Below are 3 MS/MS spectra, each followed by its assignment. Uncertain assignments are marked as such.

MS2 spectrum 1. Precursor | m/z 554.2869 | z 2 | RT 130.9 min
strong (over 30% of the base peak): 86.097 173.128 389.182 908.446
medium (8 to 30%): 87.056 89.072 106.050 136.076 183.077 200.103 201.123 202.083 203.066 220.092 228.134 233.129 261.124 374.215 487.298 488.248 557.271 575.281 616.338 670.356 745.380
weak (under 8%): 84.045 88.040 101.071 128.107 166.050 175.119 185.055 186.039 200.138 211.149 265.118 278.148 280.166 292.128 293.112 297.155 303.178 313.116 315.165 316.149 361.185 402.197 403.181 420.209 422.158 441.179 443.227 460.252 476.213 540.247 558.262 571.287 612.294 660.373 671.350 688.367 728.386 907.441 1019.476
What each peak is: none made
Interpretation: unknown

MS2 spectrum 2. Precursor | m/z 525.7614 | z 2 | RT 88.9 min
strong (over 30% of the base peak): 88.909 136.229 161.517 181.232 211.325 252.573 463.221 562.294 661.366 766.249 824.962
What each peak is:
562.294	y5
Interpretation: ESSAITQGTR picked at isotope +1
Confidence in the match: low

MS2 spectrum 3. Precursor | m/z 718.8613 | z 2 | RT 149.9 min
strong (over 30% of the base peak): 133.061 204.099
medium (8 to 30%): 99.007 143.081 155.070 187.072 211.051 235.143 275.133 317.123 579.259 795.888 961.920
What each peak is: none made
Interpretation: unassigned

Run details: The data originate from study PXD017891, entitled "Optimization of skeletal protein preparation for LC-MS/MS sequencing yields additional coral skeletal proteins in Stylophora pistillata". The sample was sourced from Stylophora pistillata. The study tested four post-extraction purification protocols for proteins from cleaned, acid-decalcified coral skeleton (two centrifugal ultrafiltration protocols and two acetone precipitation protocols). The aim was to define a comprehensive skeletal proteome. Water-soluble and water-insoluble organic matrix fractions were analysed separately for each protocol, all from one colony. Oxidatively cleaned skeleton powder decalcified in 0.5 M acetic acid, lyophilized, then desalted on 3 kDa filters or precipitated with acetone; soluble and insoluble fractions separated; S-trap trypsin digestion; nanoAcquity C18 nanoLC, Orbitrap Fusion Lumos DDA with HCD. Digestion of the proteins employed trypsin. MS used: Orbitrap Fusion Lumos.